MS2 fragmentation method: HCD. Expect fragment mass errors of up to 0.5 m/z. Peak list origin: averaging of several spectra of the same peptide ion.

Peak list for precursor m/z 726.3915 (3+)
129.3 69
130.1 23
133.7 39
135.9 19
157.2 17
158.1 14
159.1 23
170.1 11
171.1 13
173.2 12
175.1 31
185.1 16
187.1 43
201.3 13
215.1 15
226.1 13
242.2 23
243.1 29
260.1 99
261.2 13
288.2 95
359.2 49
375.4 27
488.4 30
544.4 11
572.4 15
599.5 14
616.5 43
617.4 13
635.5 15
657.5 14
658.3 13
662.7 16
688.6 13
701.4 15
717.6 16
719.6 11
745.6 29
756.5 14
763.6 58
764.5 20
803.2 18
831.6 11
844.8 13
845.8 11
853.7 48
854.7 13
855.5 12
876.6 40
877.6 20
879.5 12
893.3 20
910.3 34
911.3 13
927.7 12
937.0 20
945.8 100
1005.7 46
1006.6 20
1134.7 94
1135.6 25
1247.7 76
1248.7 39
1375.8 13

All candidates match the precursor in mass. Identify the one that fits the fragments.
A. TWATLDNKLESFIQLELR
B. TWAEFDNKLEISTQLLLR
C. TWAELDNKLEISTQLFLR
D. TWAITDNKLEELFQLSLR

Candidate D, TWAITDNKLEELFQLSLR. How many b and y ions does each candidate match? 13 for A, 12 for B, 8 for C and 19 for D.

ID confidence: 0.99
What each peak is: 945.8 -> y16(2+) or b16(2+); 260.1 -> a2; 288.2 -> b2 or y2; 1134.7 -> y9; 1247.7 -> y10; 763.6 -> y6; 359.2 -> b3; 853.7 -> y14(2+); 1005.7 -> y8; 616.5 -> y5; 876.6 -> y7; 1248.7 -> y10 M+1; 910.3 -> y15(2+); 175.1 -> y1; 488.4 -> y4; 745.6 -> y12(2+); 375.4 -> y3; 1135.6 -> y9 M+1; 159.1 -> immonium W; 893.3 -> b15-18(2+); 1006.6 -> y8 M+1; 877.6 -> y7 M+1; 764.5 -> y6 M+1; 803.2 -> y13(2+); 157.2 -> y1-18; 599.5 -> y5-17; 1375.8 -> y11; 617.4 -> y5 M+1; 688.6 -> y11(2+)